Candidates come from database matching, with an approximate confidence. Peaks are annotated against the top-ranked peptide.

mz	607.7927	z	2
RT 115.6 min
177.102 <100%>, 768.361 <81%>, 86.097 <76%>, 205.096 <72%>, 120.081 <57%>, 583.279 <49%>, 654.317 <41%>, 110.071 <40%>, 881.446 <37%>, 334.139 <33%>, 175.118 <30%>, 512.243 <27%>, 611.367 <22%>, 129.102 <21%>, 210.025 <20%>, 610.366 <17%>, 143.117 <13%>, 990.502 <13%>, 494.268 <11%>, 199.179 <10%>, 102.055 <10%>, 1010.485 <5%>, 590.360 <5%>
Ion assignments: 175.118 is y1 +R, 512.243 is y4 +SSY, 583.279 is y5 +A, 654.317 is y6 +A, 768.361 is y7 +N, 881.446 is y8 +L, 1010.485 is y9 +E, 205.096 is b2 +GF, 334.139 is b3 +E, 177.102 is a2, 86.097 is immonium L/I, 102.055 is immonium E, 120.081 is immonium F
Proposed peptide: GFELNAASSYR
Conf.: 99%
Runners-up: none
Mods: none
Order not fixed by the main ion series: G1-F2, S8-Y10

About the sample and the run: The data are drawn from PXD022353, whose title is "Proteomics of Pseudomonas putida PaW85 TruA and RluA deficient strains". This one is from Pseudomonas putida KT2440. Sample details: strain: PaW85 (KT2440 isogenic); material: whole cells; genotype: wild type; medium: M9 glucose + casamino acids; time: mid-log phase. The protease here was trypsin. Spectra from LTQ Orbitrap XL.